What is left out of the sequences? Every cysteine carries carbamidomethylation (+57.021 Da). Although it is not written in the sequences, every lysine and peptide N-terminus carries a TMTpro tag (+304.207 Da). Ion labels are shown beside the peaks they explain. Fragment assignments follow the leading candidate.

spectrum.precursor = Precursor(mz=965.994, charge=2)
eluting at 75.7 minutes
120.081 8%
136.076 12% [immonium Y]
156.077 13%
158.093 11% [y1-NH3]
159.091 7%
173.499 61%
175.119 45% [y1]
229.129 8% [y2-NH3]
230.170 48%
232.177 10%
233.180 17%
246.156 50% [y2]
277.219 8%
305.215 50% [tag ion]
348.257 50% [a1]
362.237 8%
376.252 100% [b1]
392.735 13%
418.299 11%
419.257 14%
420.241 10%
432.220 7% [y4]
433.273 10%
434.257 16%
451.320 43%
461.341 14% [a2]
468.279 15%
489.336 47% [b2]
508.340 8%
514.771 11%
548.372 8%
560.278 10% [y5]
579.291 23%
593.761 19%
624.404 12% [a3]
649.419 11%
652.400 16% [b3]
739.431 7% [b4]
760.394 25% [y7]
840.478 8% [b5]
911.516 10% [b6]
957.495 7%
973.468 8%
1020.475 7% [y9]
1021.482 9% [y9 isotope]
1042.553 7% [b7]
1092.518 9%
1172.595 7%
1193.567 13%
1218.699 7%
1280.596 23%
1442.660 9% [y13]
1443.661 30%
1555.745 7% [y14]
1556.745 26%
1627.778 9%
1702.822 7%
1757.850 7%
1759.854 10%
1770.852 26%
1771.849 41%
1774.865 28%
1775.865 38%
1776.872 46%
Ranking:
* ALYSTAMESIQGEAR [99%]
Monoisotopic mass: 1929.9791 Da | Backbone bonds with an ion: 12 of 14 | Observed mass: 1929.973 Da | Residues whose order the peaks leave open: S9-I10, G12-E13

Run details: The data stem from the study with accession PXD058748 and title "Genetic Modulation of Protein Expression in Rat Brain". Organism: Rattus norvegicus. Recorded for this sample: material: whole brain. The peptides result from digestion with trypsin. Setup: Orbitrap Fusion, HCD.